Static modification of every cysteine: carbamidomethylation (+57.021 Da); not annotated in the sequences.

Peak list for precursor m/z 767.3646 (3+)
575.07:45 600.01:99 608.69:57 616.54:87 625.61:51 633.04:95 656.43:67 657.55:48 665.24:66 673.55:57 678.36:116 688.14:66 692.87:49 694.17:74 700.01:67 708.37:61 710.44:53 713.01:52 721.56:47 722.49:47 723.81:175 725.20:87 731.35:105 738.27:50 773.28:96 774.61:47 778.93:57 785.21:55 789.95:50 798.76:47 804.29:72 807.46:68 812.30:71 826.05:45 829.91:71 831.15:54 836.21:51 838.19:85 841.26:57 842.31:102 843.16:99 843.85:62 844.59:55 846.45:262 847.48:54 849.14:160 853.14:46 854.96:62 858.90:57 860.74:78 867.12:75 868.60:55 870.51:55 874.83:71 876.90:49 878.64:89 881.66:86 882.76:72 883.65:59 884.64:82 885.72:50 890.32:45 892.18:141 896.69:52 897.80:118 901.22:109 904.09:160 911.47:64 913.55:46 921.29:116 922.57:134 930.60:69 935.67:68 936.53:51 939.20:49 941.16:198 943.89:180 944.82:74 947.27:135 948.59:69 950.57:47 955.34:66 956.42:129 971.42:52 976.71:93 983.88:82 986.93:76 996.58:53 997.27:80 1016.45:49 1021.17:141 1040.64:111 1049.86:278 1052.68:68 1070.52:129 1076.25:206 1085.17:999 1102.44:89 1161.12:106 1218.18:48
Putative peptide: DSPNPDFPTVKFPNPEEEGAL (0.99)
Modified residues: none; Formula: C103H150N24O36; Error: +3.3 ppm; Bonds covered: 12 of 20; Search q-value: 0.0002; Source protein: Probable phosphoribomutase (SPCC1840.05c, O74478)
Annotation: 955.34 [y9], 1102.44 [y10], 838.19 [y15²⁺], 943.89 [y17²⁺], 773.28 [b7], 870.51 [b8], 971.42 [b9], 1070.52 [b10], 600.01 [b11²⁺], 892.18 [b16²⁺], 956.42 [b17²⁺], 1021.17 [b18²⁺], 1085.17 [b20²⁺], 1040.64 [b19-H2O²⁺ or y19-H2O²⁺], 1049.86 [y19²⁺ or b19²⁺]

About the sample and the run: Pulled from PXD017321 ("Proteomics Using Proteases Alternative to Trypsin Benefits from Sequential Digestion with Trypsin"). The specimen is from Schizosaccharomyces pombe OY26. Recorded for this sample: strain: oy26; material: whole cell lysate; extract: in-gel digest with AspN. The proteins underwent Asp-N digestion. These are CID spectra acquired on LTQ Orbitrap Elite. Low-resolution MS/MS; allow 0.5 m/z on fragment masses.